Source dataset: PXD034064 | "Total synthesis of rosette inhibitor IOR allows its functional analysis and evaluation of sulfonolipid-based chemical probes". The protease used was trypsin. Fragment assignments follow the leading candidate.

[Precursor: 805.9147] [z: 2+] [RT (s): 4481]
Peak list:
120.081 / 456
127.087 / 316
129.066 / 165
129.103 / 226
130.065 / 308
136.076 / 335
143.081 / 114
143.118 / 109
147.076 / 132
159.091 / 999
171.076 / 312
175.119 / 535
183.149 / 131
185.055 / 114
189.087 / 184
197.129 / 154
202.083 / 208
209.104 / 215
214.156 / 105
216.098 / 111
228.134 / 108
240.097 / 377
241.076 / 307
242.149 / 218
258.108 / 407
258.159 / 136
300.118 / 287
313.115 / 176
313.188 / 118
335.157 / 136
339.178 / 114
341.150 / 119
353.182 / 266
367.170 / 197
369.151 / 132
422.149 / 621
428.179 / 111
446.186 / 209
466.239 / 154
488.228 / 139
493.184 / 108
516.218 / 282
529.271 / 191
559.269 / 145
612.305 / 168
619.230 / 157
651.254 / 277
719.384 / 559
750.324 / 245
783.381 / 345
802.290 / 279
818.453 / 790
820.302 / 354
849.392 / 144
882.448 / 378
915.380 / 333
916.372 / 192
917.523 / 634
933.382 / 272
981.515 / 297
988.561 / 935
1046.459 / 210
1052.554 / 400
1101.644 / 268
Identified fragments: y1+ (175.119); y6+ (783.381); y7+ (882.448); y8+ (981.515); y9+ (1052.554); b2+ (189.087); b4+ (446.186); b5+ (559.269); y6-CH4SO+ (719.384); y7-CH4SO+ (818.453); y8-CH4SO+ (917.523); y9-CH4SO+ (988.561); y10-CH4SO+ (1101.644); b2-H2O+ (171.076); b3-H2O+ (300.118); b4-H2O+ (428.179); int QLA (313.188); F immonium (120.081)
First choice: STEQLAVVSNLFM[Oxidation]R [secure, 99%]
PTMs: oxidation on M13
Elemental formula: C69H115N19O23S
Calculated mass: 1609.8134 Da
Share of listed intensity explained: 40%
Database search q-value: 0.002
Source protein: Uncharacterized protein (PTSG_08224, F2UIC8)
Protein positions: 273-286
Precursor neutral mass: 1609.815 Da
Stretches of unproven order: S1-T2, E3-Q4, S9-M13